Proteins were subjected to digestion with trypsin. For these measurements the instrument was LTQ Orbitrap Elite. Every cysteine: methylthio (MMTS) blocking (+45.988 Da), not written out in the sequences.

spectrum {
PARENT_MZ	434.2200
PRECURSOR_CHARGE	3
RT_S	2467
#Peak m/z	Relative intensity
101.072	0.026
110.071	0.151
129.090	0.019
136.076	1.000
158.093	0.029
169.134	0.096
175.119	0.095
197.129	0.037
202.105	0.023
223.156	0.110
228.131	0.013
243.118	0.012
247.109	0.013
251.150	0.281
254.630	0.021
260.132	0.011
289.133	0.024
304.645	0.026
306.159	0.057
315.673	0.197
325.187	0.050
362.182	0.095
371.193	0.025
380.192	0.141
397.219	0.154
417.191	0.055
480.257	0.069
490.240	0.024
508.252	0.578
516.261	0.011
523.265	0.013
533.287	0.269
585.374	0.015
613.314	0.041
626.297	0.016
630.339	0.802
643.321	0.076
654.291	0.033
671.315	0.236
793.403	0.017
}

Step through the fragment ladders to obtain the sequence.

Precursor m/z = 434.2200, charge = 3+, neutral mass = 1299.638 Da.

The y ions, taken from the C-terminus, build up from water plus a proton (19.018):
y1 175.119: +156.101 = R
y2 306.159: +131.040 = M
y4 533.287: +227.128 = maybe A + R, or L/I + N, or Q + V; order not shown
y5 630.339: +97.052 = P
y6 793.403: +163.064 = Y
From the last y ion to the intact peptide (MH+): 507.24 = residues not identified by this step

The b-ion series, read from the N-terminus, with a start of 1.007 (one proton):
b2 251.150: +250.143 = maybe H + L/I; order not shown
b3 380.192: +129.042 = E
b4 508.252: +128.060 = Q
b5 671.315: +163.063 = Y

Together the steps give [250.143 Da]EQYP[227.128 Da]MR, with each open stretch written as its mass.

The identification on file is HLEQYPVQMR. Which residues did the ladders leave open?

250.143: HL, 250.143 by calculation
227.128: VQ, 227.127 by calculation
The whole peptide comes to 1299.639 Da, against 1299.638 measured.

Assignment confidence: near certain, 99%
Fragment assignments: imm(Q) at 101.072, imm(H) at 110.071, imm(Y) at 136.076, y1-NH3 at 158.093, PV-CO internal at 169.134, y1 at 175.119, PV internal at 197.129, a2 at 223.156, b2 at 251.150, b4++ at 254.630, y2-NH3 at 289.133, y2 at 306.159, y5++ at 315.673, PVQ internal at 325.187, b3-H2O at 362.182, LEQ internal at 371.193, b3 at 380.192, y3-NH3 at 417.191, a4 at 480.257, b4-H2O at 490.240, b4 at 508.252, y4-NH3 at 516.261, y4 at 533.287, y5-NH3 at 613.314, y5 at 630.339, a5 at 643.321, b5-NH3 at 654.291, b5 at 671.315, y6 at 793.403